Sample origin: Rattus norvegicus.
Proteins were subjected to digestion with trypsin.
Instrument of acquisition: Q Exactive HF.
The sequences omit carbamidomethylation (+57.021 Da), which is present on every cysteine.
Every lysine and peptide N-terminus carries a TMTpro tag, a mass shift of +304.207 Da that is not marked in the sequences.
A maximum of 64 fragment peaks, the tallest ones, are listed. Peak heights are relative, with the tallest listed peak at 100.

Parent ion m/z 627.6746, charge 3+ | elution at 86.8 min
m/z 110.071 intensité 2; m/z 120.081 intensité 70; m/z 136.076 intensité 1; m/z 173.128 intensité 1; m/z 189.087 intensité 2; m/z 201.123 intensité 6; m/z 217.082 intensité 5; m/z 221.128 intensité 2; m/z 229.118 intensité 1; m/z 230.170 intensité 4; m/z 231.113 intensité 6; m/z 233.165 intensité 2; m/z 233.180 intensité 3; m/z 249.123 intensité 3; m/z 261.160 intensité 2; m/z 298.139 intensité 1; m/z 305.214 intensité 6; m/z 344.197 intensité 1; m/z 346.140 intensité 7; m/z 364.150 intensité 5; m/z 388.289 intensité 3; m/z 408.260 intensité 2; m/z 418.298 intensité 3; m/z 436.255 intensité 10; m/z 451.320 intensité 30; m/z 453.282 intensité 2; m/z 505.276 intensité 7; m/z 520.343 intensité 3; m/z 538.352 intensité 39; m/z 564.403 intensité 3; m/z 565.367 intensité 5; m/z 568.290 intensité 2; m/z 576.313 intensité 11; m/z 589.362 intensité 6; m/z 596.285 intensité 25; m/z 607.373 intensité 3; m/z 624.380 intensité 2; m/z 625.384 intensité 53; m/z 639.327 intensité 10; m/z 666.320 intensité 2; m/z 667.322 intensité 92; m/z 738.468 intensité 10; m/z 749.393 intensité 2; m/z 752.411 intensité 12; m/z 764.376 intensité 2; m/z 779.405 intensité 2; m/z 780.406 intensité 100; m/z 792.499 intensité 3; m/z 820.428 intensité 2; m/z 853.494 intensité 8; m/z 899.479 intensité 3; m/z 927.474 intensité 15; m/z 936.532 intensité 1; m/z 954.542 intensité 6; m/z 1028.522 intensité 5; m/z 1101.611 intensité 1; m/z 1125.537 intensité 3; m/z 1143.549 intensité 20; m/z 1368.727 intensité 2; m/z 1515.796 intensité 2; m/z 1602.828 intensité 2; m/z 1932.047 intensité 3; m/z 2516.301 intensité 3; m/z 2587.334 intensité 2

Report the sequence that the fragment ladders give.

The precursor m/z of 627.6746 at charge 3+ translates to a neutral mass of 1880.002 Da.

The y ions, taken from the C-terminus, build up from water plus a proton (19.018):
y1 451.320: +432.302 = K(+304.21)
y2 538.352: +87.032 = S
y3 625.384: +87.032 = S
y4 738.468: +113.084 = L/I
y5 853.494: +115.026 = D
y6 954.542: +101.048 = T
y7 1101.611: +147.069 = F
Last y ion to MH+: 779.40 = an unread stretch

b-ion ladder, read starting at the N-terminus, from a single proton (1.007):
b1 436.255: +435.248 = M with the terminal +304.21
b2 596.285: +160.030 = C(+57.02)
b3 667.322: +71.037 = A
b4 780.406: +113.084 = L/I
b5 927.474: +147.068 = F
b6 1028.522: +101.048 = T
b7 1143.549: +115.027 = D

The match is MCALFTDLSSK (calculated mass 1880.003 Da). The steps do not tell L from I, so the letters chosen there are not shown by the ladders.

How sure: confident
Explained peaks: 780.406 (b4) | 667.322 (b3) | 120.081 (imm(F)) | 625.384 (y3) | 538.352 (y2) | 451.320 (y1) | 596.285 (b2) | 1143.549 (b7) | 927.474 (b5) | 752.411 (a4) | 738.468 (y4) | 436.255 (b1) | 639.327 (a3) | 853.494 (y5) | 346.140 (internal-FTD-H2O) | 201.123 (internal-LS) | 954.542 (y6) | 305.214 (tag ion) | 231.113 (internal-FT-H2O) | 1028.522 (b6) | 217.082 (internal-TD) | 364.150 (internal-FTD) | 1125.537 (b7-H2O) | 607.373 (y3-H2O) | 520.343 (y2-H2O) | 899.479 (a5) | 249.123 (internal-FT) | 233.165 (internal-LF-CO) | 568.290 (a2) | 221.128 (internal-FT-CO) | 408.260 (a1) | 189.087 (internal-TD-CO) | 261.160 (internal-LF) | 173.128 (internal-LS-CO) | 229.118 (internal-DL) | 1101.611 (y7) | 936.532 (y6-H2O)